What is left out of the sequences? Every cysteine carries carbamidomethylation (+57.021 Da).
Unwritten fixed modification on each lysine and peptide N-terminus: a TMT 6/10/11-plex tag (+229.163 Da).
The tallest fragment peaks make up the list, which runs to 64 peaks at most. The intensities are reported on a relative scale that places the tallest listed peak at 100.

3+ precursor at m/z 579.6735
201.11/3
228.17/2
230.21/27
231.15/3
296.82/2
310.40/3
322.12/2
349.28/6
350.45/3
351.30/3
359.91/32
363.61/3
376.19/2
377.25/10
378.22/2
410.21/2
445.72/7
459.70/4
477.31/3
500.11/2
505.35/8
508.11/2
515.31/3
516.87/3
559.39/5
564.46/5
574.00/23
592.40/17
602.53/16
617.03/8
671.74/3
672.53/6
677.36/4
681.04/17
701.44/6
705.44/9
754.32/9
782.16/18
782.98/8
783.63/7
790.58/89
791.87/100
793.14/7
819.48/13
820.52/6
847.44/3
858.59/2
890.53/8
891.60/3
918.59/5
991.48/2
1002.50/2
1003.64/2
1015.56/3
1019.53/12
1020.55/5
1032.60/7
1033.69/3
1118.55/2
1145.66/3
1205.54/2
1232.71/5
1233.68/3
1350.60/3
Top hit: FQSLNAEVSKR
Est. probability: 99%
Alternative assignments: none in contention
Theoretical neutral mass: 1735.9987 Da | Precursor mass error: +0.0 ppm | Bond coverage: 10 of 10 | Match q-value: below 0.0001 | Protein: Leukocyte elastase inhibitor A (Serpinb1a, Q9D154) | Protein's organism: Mus musculus | Observed mass: 1735.999 Da | Order taken from the database: none
Annotation: 310.40 (y3++), 359.91 (y4++), 847.44 (y5+), 918.59 (y6+), 1032.60 (y7+), 516.87 (y7++), 1145.66 (y8+), 1232.71 (y9+), 617.03 (y9++), 681.04 (y10++), 377.25 (b1+), 505.35 (b2+), 592.40 (b3+), 705.44 (b4+), 819.48 (b5+), 890.53 (b6+), 445.72 (b6++), 1019.53 (b7+), 1118.55 (b8+), 1205.54 (b9+), 782.16 (b10++), 602.53 (y3-NH3+), 701.44 (y4-NH3+), 1015.56 (y7-NH3+), 1002.50 (b7-NH3+), 349.28 (a1+), 477.31 (a2+), 378.22 (b1+ 13C), 820.52 (b5+ 13C), 891.60 (b6+ 13C), 1020.55 (b7+ 13C), 1033.69 (y7+ 13C), 1233.68 (y9+ 13C)

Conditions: Sampled organism(s): Mus musculus. The peptides come from proteins digested with trypsin. Spectrometer: Orbitrap Eclipse. Low-resolution MS/MS; allow 0.5 m/z on fragment masses.